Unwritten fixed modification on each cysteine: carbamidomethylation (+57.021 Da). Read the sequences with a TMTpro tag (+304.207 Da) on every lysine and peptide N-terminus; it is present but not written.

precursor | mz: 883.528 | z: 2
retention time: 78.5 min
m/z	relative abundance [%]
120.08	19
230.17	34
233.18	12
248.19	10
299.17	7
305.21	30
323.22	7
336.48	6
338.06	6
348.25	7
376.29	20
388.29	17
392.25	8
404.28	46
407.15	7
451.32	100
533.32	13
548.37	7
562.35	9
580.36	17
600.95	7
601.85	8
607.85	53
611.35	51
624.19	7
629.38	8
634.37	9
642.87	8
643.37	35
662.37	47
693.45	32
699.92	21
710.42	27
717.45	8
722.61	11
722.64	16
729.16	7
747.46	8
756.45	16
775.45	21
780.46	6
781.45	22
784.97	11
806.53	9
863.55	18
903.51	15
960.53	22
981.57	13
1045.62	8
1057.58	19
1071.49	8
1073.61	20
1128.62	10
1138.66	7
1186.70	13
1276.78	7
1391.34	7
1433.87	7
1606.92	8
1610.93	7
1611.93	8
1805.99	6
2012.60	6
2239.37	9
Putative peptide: VEELQGLLEK, 99%
Modifications: only the fixed ones | Elemental formula: C67[13C]14H138N14[15N]4O24 | Monoisotopic mass: 1765.0482 Da | Intensity explained: 44% | Bonds covered: 9 of 9 | Protein: Liprin-alpha-4 (Ppfia4, Q91Z80) | Location: 86-95 | Observed mass: 1765.041 Da
Labelled peaks: 451.32 y1, 662.37 b3, 404.28 b1, 693.45 y3, 305.21 intact tag, 960.53 b6, 775.45 b4, 1073.61 b7, 376.29 a1, 863.55 y5, 580.36 y2, 903.51 b5, 533.32 b2, 1186.70 b8, 806.53 y4, 562.35 y2-18, 634.37 a3, 747.46 a4, 1045.62 a7, 299.17 int(LQG)

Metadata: The specimen is from Rattus norvegicus. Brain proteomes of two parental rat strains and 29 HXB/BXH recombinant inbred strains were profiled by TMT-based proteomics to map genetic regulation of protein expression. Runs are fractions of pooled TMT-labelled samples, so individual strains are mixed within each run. The sample: material: whole brain. Digestion: trypsin. How were the spectra acquired? On Orbitrap Fusion, using HCD.